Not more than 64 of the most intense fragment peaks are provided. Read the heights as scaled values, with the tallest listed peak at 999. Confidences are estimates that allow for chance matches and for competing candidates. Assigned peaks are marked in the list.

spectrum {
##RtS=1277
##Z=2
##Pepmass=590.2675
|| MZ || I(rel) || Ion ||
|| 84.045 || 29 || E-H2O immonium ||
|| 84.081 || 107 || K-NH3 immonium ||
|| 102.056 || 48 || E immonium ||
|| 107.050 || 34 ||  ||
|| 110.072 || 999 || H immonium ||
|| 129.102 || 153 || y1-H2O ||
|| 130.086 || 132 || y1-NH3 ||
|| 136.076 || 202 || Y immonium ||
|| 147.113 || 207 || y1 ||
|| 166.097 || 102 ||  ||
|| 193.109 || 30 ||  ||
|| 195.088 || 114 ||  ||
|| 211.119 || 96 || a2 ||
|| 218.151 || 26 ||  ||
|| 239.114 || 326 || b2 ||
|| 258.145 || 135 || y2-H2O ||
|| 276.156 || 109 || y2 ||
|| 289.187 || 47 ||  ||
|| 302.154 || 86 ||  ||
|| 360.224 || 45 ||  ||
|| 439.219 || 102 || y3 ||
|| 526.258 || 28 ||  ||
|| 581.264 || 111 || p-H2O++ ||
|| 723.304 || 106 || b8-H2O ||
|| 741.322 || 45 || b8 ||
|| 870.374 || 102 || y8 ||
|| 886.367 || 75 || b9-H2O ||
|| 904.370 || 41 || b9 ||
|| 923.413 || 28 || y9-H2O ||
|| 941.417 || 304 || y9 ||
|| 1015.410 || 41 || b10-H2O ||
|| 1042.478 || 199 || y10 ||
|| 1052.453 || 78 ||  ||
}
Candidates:
1. HTAGGTSEYEK | high, 99%
Modifications: none
Chemical formula: C49H74N14O20
Mass error: +0.1 ppm
Explained intensity: 86%
Bond coverage: 6 of 10
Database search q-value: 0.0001
Observed mass: 1178.520 Da
Residues whose order the peaks leave open: G4-E8

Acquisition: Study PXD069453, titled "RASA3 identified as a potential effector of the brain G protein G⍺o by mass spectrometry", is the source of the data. The material is from Mus musculus. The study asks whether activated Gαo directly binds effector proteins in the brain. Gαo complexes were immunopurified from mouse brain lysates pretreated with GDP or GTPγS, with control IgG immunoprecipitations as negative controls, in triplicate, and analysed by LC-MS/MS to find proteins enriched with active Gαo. Sample conditions: material: whole brain lysate immunoprecipitate; treatment: control IgG IP; extract: gel plug in-gel tryptic digest. The digesting enzyme was trypsin. Spectra were acquired on Q Exactive Plus.